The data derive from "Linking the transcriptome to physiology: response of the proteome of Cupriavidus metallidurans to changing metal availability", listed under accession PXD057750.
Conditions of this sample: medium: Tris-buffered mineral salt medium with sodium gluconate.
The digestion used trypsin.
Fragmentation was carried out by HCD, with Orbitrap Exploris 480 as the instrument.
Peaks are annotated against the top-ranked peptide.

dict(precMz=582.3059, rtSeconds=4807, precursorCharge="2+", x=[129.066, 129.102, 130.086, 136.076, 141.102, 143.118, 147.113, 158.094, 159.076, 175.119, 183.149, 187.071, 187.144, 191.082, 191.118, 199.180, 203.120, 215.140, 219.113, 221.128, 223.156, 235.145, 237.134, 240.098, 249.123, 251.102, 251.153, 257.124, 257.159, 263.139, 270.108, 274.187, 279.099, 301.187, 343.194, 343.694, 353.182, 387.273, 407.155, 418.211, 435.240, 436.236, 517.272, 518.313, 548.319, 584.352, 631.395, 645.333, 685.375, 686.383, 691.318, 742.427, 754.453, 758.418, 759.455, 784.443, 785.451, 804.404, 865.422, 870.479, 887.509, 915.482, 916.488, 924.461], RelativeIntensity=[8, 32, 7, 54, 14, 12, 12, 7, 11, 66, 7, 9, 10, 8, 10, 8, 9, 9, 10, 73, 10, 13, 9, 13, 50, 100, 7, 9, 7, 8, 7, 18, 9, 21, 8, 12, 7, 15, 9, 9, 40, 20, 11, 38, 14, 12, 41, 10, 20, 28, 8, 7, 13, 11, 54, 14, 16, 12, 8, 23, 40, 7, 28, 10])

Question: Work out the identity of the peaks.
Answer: 136.076 [imm Y], 158.094 [y1-NH3], 175.119 [y1], 221.128 [a2], 249.123 [b2], 343.194 [y5++], 418.211 [y3-NH3], 435.240 [y3], 548.319 [y4], 685.375 [y5], 784.443 [y6], 915.482 [y7]

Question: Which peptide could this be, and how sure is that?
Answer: TFMVHIPYR
Confidence: 0.99

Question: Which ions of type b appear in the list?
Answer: b2.

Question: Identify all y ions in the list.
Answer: y1, y3, y4, y5, y6 and y7.